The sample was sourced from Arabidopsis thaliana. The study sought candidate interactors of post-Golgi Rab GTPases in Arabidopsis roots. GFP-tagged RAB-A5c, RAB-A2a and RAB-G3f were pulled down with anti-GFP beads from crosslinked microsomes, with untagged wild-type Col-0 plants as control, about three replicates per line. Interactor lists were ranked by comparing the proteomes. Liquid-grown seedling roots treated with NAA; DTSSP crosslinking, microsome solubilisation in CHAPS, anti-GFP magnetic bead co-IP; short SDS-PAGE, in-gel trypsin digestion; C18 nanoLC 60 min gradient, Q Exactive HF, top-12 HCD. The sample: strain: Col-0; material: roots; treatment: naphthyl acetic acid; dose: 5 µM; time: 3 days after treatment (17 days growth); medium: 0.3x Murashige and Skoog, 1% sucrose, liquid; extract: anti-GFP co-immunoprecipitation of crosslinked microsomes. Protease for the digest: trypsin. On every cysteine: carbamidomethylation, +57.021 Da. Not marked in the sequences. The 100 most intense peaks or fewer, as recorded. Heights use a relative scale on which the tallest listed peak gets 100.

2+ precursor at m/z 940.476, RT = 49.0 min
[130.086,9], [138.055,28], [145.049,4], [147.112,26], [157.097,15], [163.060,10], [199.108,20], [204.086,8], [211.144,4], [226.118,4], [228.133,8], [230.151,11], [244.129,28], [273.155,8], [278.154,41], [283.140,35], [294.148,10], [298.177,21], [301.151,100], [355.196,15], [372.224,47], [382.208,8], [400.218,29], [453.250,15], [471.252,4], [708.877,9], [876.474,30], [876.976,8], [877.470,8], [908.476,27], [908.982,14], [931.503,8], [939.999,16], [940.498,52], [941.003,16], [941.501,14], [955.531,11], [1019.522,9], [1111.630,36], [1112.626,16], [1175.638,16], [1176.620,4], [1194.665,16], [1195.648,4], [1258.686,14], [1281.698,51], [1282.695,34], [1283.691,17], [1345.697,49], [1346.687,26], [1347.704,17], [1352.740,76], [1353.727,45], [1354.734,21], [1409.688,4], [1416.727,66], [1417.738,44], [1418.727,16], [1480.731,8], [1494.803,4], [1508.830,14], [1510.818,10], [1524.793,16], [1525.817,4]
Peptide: SGVGVASM[+15.9949]GVM[+15.9949]RPELVMK
P(correct): 70%
Not ruled out: SGVGVASM[+15.9949]GVMRPELVM[+15.9949]K (20%)
Localization is not certain.
Ion assignments (first sequence):
b4	301.151
y13-CH4SO	1416.727
y12-CH4SO	1345.697
a5	372.224
y13-CH4SO M+1	1417.738
y2	278.154
y10-CH4SO	1111.630
b4-H2O	283.140
b5	400.218
b3	244.129
parent-CH4SO++	908.476
y1	147.112
y10	1175.638
y10-CH4SO M+1	1112.626
b6-H2O	453.250
parent-CH4SO++ M+1	908.982
y8-CH4SO	955.531
y1-NH3	130.086
y8	1019.522
internal GVA	228.133
b5-H2O	382.208
a4	273.155
y13	1480.731
b3-H2O	226.118
y12	1409.688
b6	471.252